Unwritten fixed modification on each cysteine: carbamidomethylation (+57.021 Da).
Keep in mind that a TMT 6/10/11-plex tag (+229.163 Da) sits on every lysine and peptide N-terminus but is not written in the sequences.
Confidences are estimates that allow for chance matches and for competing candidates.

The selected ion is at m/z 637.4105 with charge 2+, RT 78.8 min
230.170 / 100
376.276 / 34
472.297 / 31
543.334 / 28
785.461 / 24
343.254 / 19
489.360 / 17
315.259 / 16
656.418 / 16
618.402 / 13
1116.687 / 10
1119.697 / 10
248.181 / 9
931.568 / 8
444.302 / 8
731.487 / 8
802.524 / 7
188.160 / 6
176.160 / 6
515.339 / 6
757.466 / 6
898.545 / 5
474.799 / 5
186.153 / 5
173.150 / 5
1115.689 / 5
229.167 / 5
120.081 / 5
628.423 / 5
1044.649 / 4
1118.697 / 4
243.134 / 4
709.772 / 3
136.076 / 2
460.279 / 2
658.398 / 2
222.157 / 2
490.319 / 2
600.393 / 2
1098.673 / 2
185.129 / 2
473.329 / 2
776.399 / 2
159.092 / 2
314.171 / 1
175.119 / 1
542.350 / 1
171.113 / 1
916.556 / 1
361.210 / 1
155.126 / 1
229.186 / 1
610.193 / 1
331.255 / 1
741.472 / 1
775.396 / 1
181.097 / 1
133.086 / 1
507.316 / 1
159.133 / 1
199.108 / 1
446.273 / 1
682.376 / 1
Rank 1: LEALELK
Probability: 99%
Alternative assignments: none in contention
Molecular formula: C53[13C]8H106N10[15N]2O16
Precursor mass error: +0.4 ppm
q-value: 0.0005
Residues the ladder does not order: none
Peak assignments:
internal AL: 185.129
intact tag: 230.170
internal LE: 243.134
internal EAL: 314.171
a1: 315.259
b1: 343.254
y1: 376.276
a2: 444.302
b2: 472.297
y2: 489.360
a3: 515.339
b3: 543.334
y3-18: 600.393
y3: 618.402
a4: 628.423
b4: 656.418
y4: 731.487
a5: 757.466
b5: 785.461
y5: 802.524
b6: 898.545
y6: 931.568

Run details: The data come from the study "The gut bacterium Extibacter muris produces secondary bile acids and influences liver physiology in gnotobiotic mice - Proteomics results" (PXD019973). Material from Mus musculus was analysed. Conditions of this sample: material: liver. The protease used was trypsin. The mass spectrometer was Q Exactive HF.